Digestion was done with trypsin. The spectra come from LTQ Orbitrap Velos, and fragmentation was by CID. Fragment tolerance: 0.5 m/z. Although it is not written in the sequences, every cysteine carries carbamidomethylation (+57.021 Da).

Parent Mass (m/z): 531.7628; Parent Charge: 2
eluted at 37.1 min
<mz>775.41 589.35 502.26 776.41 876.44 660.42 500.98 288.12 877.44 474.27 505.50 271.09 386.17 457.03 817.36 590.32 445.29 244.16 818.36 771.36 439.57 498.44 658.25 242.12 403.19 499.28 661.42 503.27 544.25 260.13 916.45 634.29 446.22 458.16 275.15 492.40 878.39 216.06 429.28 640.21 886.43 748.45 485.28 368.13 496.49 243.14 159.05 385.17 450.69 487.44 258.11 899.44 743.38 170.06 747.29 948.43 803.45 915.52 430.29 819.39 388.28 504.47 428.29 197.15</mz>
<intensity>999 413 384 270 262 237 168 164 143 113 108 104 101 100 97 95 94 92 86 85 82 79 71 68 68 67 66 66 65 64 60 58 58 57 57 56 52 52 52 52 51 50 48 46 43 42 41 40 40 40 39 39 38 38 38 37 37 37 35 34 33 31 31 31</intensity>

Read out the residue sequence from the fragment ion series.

With m/z 531.7628 and charge 2+, the precursor has a neutral mass of 1061.511 Da.

y series, read from the C-terminus, starting from water plus a proton (19.018):
y2 275.15: +256.13 = a gap consistent with K/Q + K/Q
y3 388.28: +113.13 = L/I
y4 445.29: +57.01 = G
y5 502.26: +56.97 = G
y6 589.35: +87.09 = S
y7 660.42: +71.07 = A
y8 775.41: +114.99 = D
y9 876.44: +101.03 = T
From: last y ion; to: whole peptide (MH+); difference: 186.08 = W

b-ion series, N-terminus onward, starting at 1.007 (a proton):
b2 288.12: +287.11 = tentatively M + R, or T + W, order unknown
b3 403.19: +115.07 = D
b4 474.27: +71.08 = A
b? 916.45: +442.18 = a gap of unknown composition
Subtracting water and the last b ion from MH+: 128.06 = K/Q

Joining the ladders at b 916.45 and y 275.15: 128.07 = K/Q

The spectrum is assigned to WTDASGGLQK, calculated mass 1061.514 Da. Caveat: nothing in these steps tells L from I or K from Q.

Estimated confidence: 99%
Identified fragments:
y2-17 258.11
a2 260.13
b2-17 271.09
y2 275.15
b2 288.12
b3-18 385.17
b3-17 386.17
y3 388.28
b3 403.19
y4-17 428.29
y4 445.29
b4 474.27
y5-17 485.28
y5 502.26
y5 iso1 503.27
y6 589.35
y6 iso1 590.32
y7 660.42
y7 iso1 661.42
y8 775.41
y8 iso1 776.41
y9 876.44
y9 iso1 877.44
b9-17 899.44
b9 916.45